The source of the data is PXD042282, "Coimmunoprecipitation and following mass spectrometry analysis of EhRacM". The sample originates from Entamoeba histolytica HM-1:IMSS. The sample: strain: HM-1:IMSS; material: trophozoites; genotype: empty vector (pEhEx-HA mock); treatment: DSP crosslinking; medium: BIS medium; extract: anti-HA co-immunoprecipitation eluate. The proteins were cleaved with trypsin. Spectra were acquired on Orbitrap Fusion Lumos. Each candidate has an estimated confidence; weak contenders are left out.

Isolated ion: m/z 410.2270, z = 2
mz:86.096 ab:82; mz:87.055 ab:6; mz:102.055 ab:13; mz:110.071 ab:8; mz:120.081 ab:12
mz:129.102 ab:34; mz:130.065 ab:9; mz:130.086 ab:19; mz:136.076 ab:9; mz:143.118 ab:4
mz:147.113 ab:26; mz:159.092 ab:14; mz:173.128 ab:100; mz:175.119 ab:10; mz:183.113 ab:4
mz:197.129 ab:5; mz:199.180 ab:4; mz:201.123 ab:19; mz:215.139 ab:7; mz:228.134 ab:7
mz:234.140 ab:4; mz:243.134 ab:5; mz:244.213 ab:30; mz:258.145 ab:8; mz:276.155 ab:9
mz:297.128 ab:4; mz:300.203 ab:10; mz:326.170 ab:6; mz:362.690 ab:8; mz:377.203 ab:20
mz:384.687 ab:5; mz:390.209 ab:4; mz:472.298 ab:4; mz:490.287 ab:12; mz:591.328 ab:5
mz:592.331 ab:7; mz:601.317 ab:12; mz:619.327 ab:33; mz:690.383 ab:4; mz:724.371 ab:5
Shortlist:
#1 SLEITEK (prob. 98%)
Mods: none | Monoisotopic mass: 818.4385 Da | Error: +1.1 ppm | Explained intensity: 70% | Bonds covered: 5 of 6 | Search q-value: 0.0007 | Precursor neutral mass: 818.439 Da | Order not shown by the fragments: S1-L2
Explained peaks: {"86.096": "L/I immonium", "102.055": "E immonium", "129.102": "y1-18", "130.086": "y1-17", "147.113": "y1", "173.128": "a2", "183.113": "b2-18", "197.129": "int(IT-18)", "201.123": "b2", "215.139": "int(IT)", "243.134": "int(LE)", "258.145": "y2-18", "276.155": "y2", "377.203": "y3", "490.287": "y4", "601.317": "y5-18", "619.327": "y5"}